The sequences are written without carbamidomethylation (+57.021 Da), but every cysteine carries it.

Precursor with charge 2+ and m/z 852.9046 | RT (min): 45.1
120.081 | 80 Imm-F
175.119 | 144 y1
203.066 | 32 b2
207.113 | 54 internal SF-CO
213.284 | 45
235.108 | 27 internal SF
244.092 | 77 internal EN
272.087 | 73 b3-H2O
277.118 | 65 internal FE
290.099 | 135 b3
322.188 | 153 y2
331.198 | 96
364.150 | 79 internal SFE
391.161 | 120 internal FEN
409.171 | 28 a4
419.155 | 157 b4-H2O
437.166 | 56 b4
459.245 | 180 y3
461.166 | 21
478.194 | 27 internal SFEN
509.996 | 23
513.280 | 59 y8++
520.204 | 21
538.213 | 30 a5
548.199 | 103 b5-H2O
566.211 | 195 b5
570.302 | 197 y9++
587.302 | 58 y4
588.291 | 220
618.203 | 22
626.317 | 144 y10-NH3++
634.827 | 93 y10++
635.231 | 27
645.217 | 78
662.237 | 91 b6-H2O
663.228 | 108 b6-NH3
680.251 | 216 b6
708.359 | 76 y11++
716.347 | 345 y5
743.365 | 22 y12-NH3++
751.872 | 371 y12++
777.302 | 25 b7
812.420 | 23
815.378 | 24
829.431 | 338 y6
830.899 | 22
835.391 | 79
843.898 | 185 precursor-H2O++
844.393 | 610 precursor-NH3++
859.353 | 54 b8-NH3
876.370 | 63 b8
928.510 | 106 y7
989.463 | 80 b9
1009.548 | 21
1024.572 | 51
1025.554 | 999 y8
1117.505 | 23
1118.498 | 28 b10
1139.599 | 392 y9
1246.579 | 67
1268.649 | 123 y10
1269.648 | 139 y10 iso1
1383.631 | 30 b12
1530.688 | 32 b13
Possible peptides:
  SDSFENPVLQ(deam)QHFR (60%)
  SDSFENPVLQQ(deam)HFR (35%)
The doubt is over which residue is modified.
Protein: X-ray repair cross-complementing protein 6 (XRCC6, P12956); Location: 475-488; Organism: Homo sapiens; Neutral mass: 1703.795 Da

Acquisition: organism=Homo sapiens. The protein sample was treated with trypsin for digestion. Method used for fragmentation: HCD.